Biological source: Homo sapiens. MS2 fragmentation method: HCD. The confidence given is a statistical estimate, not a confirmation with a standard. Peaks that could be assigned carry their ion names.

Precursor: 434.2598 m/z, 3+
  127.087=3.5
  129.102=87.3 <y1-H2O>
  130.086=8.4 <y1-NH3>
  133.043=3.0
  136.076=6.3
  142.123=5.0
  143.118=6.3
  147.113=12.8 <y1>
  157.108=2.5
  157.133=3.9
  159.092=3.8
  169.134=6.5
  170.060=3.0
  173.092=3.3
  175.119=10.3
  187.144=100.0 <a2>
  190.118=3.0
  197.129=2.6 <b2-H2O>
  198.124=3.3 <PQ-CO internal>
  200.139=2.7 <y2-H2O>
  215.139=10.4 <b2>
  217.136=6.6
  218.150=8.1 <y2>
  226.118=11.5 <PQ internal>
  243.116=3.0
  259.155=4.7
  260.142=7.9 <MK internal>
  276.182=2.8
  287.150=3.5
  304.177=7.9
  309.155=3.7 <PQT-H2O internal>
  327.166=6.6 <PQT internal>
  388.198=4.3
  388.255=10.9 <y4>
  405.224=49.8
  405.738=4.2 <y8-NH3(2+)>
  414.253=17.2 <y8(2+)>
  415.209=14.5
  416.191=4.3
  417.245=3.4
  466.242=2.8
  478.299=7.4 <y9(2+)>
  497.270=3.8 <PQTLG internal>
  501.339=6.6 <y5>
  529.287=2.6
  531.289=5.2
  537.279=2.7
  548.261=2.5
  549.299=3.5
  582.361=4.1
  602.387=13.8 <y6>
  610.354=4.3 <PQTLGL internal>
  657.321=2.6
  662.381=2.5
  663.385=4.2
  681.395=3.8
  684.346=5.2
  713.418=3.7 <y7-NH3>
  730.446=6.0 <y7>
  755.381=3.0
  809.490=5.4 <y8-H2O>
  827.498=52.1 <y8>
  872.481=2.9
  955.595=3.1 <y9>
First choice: TIMKPQTLGLAK, high
Chemical formula: C58H105N15O16S
Precursor mass error: -0.7 ppm
Explained intensity: 65%
Cleavages seen: 9 of 11
Protein match: Tyrosine-protein kinase Fgr (FGR, P09769)
Position in protein: 242-253
Species: Homo sapiens
Measured neutral mass: 1299.758 Da